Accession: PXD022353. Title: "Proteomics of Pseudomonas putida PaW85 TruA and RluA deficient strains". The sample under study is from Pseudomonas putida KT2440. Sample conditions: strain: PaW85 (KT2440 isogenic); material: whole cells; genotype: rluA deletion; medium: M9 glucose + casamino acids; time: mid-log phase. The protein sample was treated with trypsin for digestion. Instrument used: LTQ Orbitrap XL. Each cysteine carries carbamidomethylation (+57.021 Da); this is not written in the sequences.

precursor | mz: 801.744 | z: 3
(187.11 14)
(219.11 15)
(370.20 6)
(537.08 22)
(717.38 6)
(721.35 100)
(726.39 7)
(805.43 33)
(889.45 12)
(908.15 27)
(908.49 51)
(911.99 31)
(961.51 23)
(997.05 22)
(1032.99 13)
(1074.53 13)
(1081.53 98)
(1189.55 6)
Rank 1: KLPPFLFHYADGGAYAEHTLR 90%
Share of listed intensity explained: 50%
Cleavages seen: 6 of 20
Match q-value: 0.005
Protein match: L-lactate dehydrogenase (lldD, Q88DT3)
Position in protein: 16-36
Taxon: Pseudomonas putida
Precursor neutral mass: 2402.210 Da
Residues the ladder does not order: K1-L2, P4-A10, G12-A14, A16-R21
Interpreted peaks: y6 at 726.39 | y7 at 889.45 | y10 at 1074.53 | y11 at 1189.55 | y18++ at 1032.99 | y19++ at 1081.53 | y19+++ at 721.35